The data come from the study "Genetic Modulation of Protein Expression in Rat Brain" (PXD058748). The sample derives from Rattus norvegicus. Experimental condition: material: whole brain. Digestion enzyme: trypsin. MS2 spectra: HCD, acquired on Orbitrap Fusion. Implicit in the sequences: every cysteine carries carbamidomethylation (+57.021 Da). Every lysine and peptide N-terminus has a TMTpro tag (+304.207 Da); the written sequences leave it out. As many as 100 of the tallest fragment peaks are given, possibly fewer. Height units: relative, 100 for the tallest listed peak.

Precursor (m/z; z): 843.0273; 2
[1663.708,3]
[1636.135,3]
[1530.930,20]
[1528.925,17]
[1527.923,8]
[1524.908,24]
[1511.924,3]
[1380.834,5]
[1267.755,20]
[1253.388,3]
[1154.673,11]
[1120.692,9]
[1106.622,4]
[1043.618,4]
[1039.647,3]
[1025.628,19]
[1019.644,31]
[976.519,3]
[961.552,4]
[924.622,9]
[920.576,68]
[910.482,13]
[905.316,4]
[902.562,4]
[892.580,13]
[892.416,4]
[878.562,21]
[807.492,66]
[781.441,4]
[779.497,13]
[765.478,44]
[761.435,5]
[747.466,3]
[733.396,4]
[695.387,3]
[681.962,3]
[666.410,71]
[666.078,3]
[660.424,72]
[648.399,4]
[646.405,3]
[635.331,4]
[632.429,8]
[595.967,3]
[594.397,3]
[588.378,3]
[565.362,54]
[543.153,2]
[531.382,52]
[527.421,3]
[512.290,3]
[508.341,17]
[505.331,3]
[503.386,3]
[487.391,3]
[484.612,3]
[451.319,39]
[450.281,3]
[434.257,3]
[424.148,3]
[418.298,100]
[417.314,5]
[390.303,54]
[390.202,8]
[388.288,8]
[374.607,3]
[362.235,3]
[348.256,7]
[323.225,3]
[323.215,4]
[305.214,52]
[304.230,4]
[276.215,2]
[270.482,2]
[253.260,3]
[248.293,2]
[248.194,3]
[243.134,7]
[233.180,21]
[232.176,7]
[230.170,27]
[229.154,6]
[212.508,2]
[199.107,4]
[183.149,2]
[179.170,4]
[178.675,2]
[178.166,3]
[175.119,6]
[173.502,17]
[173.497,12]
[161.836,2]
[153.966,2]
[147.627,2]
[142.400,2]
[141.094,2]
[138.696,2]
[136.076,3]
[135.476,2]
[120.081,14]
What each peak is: y1 +K = 451.319; y2 +G = 508.341; y3 +G = 565.362; y4 +T = 666.410; y5 +V = 765.478; y6 +L = 878.562; y7 +F = 1025.628; y8 +E = 1154.673; y9 +L = 1267.755; b1 +I = 418.298; b2 +L = 531.382; b3 +E = 660.424; b4 +F = 807.492; b5 +L = 920.576; b6 +V = 1019.644; b7 +T = 1120.692; y4-H2O = 648.399; y5-H2O = 747.466; b5-H2O = 902.562; a1 = 390.303; a2 = 503.386; a3 = 632.429; a4 = 779.497; a5 = 892.580; internal LE = 243.134; internal LEF = 390.202; F immonium = 120.081; intact tag = 305.214
Interpretation: ILEFLVTGGK
Match confidence: 99%
Modifications: only the fixed ones
Molecular formula: C67[13C]14H135N13[15N]4O20
Precursor mass error: -1.2 ppm
Intensity explained: 70%
Cleavages seen: 9 of 9
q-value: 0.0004
Source protein: Solute carrier family 43, member 1 (Slc43a1, A0A8I6A4J7)
Precursor neutral mass: 1684.040 Da
Another precursor seems to contribute: ILDDVTIPLLLR/2 at m/z 843.03, with y1 = 175.119; b3 = 646.405; b4 = 761.435; y8 = 924.622; b6 = 961.552; y9 = 1039.647